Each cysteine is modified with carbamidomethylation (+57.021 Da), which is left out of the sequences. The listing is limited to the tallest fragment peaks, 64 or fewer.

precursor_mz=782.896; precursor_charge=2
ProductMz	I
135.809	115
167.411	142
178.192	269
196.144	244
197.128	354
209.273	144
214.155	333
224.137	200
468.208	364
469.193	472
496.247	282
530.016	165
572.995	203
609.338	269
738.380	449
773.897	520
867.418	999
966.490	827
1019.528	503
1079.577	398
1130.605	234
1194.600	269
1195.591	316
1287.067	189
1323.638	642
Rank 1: QLEDLVEELSFSR - 0.99
Elemental formula: C68H109N17O25
Cleavages seen: 8 of 12
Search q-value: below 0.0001
From protein: A-kinase anchor protein 9 (AKAP9, Q99996)
Location: 529-541
Taxon: Homo sapiens
Residues the ladder does not order: Q1-L2, S10-R13
Peaks accounted for: {"y7": 867.418, "y8": 966.490, "y11": 1323.638, "precursor-H2O++": 773.897, "b4-NH3": 469.193, "y6": 738.380, "y9": 1079.577, "b4-H2O": 468.208, "a2": 214.155, "y4": 496.247, "y5": 609.338, "y10": 1194.600, "b2-H2O": 224.137}

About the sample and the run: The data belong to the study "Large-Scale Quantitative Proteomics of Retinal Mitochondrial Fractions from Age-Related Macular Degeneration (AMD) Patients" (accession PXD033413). Material from Homo sapiens was analysed. Recorded for this sample: material: retinal pigment epithelium, organelle-enriched fraction; clinical group: no AMD (Minnesota Grading System stage 1). The peptides come from proteins digested with trypsin. MS used: Orbitrap Fusion Lumos.